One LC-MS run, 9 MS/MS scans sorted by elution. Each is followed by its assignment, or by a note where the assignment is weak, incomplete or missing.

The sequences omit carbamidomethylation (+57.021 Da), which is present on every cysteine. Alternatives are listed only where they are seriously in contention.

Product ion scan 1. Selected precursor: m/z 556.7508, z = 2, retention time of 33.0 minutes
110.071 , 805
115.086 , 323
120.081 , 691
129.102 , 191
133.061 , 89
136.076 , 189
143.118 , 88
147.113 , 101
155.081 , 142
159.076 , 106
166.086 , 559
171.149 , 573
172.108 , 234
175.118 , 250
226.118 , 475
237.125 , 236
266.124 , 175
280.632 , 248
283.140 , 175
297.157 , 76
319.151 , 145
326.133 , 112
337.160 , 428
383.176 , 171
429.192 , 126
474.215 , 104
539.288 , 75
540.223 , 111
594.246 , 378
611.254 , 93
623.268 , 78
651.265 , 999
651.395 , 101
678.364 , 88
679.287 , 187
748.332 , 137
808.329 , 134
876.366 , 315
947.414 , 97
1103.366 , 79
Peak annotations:
651.27,b6
110.07,Imm-H
120.08,Imm-F
166.09,y1
226.12,internal-PQ
337.16,b3
594.25,b5
876.37,b8
237.13,y2
679.29,y6
283.14,internal-GPQ
266.12,b2
319.15,b3-H2O
155.08,internal-GP
748.33,b7
326.13,b6^2
540.22,internal-PCGPQ
474.22,b9^2
947.41,b9
623.27,a6
297.16,internal-QAP
Best match: HQAPCGPQAF, probability 0.99
Monoisotopic mass: 1111.4869 Da
Neutral mass: 1111.487 Da
Order taken from the database: H1-Q2

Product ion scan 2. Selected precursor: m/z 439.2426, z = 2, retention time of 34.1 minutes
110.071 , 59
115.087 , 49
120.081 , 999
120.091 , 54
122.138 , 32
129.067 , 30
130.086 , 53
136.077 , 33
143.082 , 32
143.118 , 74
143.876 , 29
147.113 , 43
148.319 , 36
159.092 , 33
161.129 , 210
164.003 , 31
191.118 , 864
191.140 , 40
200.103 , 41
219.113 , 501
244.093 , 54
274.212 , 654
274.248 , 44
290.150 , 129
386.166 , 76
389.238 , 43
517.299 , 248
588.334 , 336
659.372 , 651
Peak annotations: no ion series assigned
Best match: none found
Neutral mass: 876.471 Da

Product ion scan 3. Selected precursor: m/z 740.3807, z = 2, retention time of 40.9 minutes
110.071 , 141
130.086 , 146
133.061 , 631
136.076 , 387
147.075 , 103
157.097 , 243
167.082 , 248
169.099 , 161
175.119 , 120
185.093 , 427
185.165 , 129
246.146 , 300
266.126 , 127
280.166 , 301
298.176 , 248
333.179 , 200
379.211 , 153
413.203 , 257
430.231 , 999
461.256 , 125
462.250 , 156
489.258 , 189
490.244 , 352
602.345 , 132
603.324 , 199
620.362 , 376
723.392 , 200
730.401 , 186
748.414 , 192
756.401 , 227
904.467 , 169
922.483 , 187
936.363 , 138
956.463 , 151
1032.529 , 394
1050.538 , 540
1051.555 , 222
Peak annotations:
430.23,y4
133.06,y1
1050.54,b9
185.09,internal-PS
1032.53,b9-H2O
490.24,b4-NH3
280.17,internal-PSL-H2O
246.15,y2
413.20,y4-NH3
167.08,internal-PS-H2O
298.18,internal-PSL
157.10,internal-PS-CO
333.18,y3
603.32,b5-NH3
748.41,b6
489.26,b4-H2O
922.48,b8
730.40,b6-H2O
904.47,b8-H2O
379.21,b3
110.07,Imm-H
602.35,b5-H2O
266.13,b2
Best match: QHLQIQSSQPSLN, probability 0.99
Monoisotopic mass: 1478.7478 Da
Neutral mass: 1478.747 Da
Order taken from the database: Q1-H2, Q4-Q6

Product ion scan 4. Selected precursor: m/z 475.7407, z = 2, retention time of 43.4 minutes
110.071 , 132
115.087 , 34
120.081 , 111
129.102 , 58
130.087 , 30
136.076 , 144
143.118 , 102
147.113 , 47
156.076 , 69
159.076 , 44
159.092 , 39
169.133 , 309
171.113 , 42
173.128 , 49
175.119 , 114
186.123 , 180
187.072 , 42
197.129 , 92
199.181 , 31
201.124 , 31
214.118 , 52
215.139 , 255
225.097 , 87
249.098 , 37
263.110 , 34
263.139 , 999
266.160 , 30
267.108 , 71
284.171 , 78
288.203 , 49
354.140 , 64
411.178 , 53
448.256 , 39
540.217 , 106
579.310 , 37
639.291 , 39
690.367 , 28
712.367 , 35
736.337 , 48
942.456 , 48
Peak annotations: no ion series assigned
Best match: unidentified
Neutral mass: 949.467 Da

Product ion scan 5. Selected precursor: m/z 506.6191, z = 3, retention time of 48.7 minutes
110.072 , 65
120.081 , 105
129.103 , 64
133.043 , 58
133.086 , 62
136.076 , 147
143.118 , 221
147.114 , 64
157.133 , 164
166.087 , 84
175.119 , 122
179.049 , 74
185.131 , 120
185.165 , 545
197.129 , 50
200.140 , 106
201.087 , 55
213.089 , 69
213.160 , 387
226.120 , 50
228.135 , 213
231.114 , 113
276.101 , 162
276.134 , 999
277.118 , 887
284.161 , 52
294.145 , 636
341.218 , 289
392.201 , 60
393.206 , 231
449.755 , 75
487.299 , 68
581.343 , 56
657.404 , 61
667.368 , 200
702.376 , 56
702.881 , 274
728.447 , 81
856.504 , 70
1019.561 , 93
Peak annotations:
702.88,y13^2
667.37,y12^2
157.13,a2
136.08,Imm-Y
175.12,y1
185.13,b2
1019.56,y9
728.45,y7
856.50,y8
487.30,y4
657.40,y6
581.34,y10^2
Best match: LAGDK[+14.0157]YQAAVQALR, probability 0.85 or LAGD[+14.0157]KYQAAVQALR, probability 0.05
The doubt is over which residue is modified.
Monoisotopic mass: 1516.8362 Da
Neutral mass: 1516.835 Da
Order taken from the database: G3-D4, A9-V10, Q11-L13

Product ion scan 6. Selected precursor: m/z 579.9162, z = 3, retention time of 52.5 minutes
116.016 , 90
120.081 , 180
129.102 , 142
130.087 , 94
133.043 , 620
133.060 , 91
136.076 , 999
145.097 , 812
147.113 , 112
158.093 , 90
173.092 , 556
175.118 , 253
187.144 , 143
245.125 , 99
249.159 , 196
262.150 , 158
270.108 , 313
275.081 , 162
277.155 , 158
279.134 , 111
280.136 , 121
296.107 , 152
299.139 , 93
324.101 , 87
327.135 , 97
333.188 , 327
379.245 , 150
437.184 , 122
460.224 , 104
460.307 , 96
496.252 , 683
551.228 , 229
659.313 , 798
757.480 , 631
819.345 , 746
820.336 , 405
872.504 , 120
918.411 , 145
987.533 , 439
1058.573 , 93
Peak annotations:
136.08,Imm-Y
659.31,y5
819.35,y6
496.25,y4
133.04,Imm-C(cam)
820.34,b7
333.19,y3
270.11,internal-PGD
175.12,y1
551.23,b4
249.16,a2
275.08,internal-CN
262.15,y2
277.16,b2
296.11,internal-YC-CO
918.41,y7
437.18,b3
245.13,y2-NH3
327.14,internal-YY
299.14,internal-YY-CO
158.09,y1-NH3
324.10,internal-YC
Best match: LYCNPGDVCYYASR, probability 0.99
Monoisotopic mass: 1736.7287 Da
Neutral mass: 1736.727 Da
Order taken from the database: L1-Y2, P5-D7

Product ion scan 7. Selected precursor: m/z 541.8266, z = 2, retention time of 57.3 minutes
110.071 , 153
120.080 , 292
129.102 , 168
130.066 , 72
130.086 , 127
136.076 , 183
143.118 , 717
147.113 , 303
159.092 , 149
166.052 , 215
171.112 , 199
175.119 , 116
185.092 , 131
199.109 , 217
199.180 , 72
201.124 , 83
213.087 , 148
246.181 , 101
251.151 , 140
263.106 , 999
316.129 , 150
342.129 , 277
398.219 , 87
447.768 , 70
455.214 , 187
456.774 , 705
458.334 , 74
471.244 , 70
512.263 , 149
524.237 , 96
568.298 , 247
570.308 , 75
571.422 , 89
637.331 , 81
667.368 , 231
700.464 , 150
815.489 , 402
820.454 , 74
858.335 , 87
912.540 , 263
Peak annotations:
143.12,a2
456.77,y8^2
815.49,y7
147.11,y1
342.13,internal-PDE
912.54,y8
568.30,internal-PDEIL
667.37,internal-PDEILV
171.11,b2
455.21,internal-PDEI
129.10,y1-H2O
700.46,y6
130.09,y1-NH3
246.18,y2
571.42,y5
458.33,y4
447.77,y8-H2O^2
471.24,internal-DEIL
Best match: AVPDEILVVK, probability 0.99
Monoisotopic mass: 1081.6383 Da
Neutral mass: 1081.639 Da
Order taken from the database: A1-V2, L7-V8

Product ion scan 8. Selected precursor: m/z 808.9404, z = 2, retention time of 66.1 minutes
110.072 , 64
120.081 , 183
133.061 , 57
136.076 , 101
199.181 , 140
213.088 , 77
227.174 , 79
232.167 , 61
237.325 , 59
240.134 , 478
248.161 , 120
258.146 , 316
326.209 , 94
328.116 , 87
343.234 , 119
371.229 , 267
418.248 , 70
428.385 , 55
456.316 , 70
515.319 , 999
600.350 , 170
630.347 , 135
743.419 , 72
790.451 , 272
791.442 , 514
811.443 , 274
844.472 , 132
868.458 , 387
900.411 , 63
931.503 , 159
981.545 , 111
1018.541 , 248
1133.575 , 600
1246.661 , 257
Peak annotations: no ion series assigned
Best match: unidentified
Neutral mass: 1615.866 Da

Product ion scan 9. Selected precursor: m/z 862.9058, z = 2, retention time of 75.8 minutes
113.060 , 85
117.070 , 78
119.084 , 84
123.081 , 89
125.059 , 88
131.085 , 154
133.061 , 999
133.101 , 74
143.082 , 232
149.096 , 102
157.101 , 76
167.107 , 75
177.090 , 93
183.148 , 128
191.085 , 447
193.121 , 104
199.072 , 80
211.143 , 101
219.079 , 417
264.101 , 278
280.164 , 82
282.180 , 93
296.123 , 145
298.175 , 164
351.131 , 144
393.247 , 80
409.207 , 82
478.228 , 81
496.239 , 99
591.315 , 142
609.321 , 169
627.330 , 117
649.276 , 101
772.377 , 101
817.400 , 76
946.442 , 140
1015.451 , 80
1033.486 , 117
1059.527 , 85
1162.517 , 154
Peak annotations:
133.06,y1
191.09,internal-SM-CO
219.08,internal-SM
264.10,y2
609.32,b6-H2O
298.18,internal-SPL
1162.52,b10
296.12,b3-H2O
351.13,y3
183.15,internal-PL-CO
1033.49,b9
627.33,b6
772.38,b7-H2O
211.14,internal-PL
496.24,b5-H2O
280.16,internal-SPL-H2O
409.21,b4-H2O
478.23,internal-SLYN
199.07,b2-H2O
Best match: ESPLSLYNEELVSMN, probability 0.90
Monoisotopic mass: 1723.7975 Da
Neutral mass: 1723.797 Da
Order taken from the database: E1-L6, Y7-E9, L11-V12

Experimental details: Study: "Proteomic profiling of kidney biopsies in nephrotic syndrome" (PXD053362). The sample derives from Homo sapiens. Kidney biopsies from children and adults with idiopathic nephrotic syndrome, classified as minimal change disease or focal segmental glomerulosclerosis across three age groups, were laser-microdissected into glomeruli and tubulointerstitium and analysed by label-free proteomics. The aim was to find proteomic patterns related to histological pattern and age. The sample: material: laser-microdissected kidney biopsy tissue (FFPE); clinical group: idiopathic nephrotic syndrome. Proteins were cut into peptides with trypsin. Peptides were fragmented with HCD and the spectra were recorded on Orbitrap Exploris 480.